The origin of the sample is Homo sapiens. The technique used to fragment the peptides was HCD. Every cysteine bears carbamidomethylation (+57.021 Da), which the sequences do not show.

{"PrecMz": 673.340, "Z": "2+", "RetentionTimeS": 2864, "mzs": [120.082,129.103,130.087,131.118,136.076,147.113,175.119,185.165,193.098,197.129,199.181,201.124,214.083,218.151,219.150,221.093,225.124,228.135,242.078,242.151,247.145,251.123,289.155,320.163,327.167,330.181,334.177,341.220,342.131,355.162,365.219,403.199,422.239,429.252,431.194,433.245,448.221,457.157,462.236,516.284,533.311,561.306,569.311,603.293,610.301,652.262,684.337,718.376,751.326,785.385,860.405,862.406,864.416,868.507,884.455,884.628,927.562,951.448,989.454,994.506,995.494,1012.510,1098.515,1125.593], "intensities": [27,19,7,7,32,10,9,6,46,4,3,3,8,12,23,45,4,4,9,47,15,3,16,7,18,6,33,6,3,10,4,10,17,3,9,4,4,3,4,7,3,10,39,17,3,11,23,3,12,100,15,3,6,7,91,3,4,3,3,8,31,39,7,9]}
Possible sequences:
  GYIQVTDFGFAK (65%)
  GYLQVTDFGFAK (25%)
Neutral mass: 1344.665 Da
Assignments for the first candidate: imm F (120.08), y1-H2O (129.10), y1-NH3 (130.09), imm Y (136.08), y1 (147.11), a2 (193.10), y2-NH3 (201.12), y2 (218.15), b2 (221.09), internal-QV (228.14), internal-IQ (242.15), b3 (334.18), internal-IQV (341.22), y3 (365.22), y4 (422.24), b4 (462.24), a5 (533.31), b5 (561.31), y5 (569.31), y6 (684.34), y7 (785.39), y8 (884.46), y9-H2O (994.51), y9-NH3 (995.49), y9 (1012.51), y10 (1125.59)